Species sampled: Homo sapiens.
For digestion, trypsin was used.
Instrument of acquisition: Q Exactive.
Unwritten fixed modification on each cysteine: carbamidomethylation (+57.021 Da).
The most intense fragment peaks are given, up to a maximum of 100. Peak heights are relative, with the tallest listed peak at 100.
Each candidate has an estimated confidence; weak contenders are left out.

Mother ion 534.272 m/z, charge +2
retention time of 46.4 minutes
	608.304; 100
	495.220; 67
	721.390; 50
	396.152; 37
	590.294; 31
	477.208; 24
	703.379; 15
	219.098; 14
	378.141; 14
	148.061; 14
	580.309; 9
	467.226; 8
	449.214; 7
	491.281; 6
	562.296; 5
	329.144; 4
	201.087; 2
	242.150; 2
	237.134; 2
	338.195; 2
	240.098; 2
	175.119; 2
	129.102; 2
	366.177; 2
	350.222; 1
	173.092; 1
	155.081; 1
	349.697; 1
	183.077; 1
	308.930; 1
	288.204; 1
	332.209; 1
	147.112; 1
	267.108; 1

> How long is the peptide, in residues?
It has 9 residues.

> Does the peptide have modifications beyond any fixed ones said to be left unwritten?
Negative.

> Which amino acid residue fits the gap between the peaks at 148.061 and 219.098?
They sit 71.037 apart, and that matches alanine (A) (residue mass 71.037).

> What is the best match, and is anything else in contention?
EEHVIIQAE [99%]

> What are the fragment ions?
y1 (148.061), y2-H2O (201.087), y2 (219.098), HV internal (237.134), IQ internal (242.150), EH internal (267.108), y3-H2O (329.144), HVI internal (350.222), EHV internal (366.177), b3-H2O (378.141), b3 (396.152), a4 (467.226), b4-H2O (477.208), b4 (495.220), a5 (580.309), b5-H2O (590.294), b5 (608.304), b6-H2O (703.379), b6 (721.390)

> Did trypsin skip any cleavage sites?
None.

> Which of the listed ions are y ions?
y1 and y2.

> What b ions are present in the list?
b3, b4, b5 and b6.